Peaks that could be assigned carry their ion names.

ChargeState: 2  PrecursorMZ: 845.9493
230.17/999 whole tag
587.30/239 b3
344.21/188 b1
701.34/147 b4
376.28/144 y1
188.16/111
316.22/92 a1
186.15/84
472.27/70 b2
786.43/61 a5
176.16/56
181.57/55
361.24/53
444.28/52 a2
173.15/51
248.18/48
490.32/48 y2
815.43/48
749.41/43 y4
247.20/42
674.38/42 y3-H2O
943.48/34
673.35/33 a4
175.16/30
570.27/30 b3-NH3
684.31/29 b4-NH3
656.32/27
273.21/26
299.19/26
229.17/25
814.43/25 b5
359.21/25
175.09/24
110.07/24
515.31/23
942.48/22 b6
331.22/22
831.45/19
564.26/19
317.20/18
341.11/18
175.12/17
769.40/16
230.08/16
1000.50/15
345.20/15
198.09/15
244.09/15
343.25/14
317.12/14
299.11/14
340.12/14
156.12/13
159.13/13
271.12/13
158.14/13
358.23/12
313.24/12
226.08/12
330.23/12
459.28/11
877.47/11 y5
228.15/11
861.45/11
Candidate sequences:
  [TMT6plex]-NQDNLQGW[Oxidation]NK[TMT6plex]: 0.75
Precursor neutral mass: 1689.884 Da

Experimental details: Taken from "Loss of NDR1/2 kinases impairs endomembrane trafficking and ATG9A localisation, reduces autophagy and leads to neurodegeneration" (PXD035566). Biological source: Mus musculus. Sample details: strain: C57BL/6J background; material: hippocampus; time: postnatal day 20; extract: total proteome (phospho-enrichment flow-through), high-pH reversed-phase fraction; tmt mix: 5 control and 5 Ndr1/2 double knockout hippocampi; fraction: high-pH fraction 4. Proteins were subjected to digestion with trypsin. Note that the data were acquired on Orbitrap Eclipse with HCD fragmentation.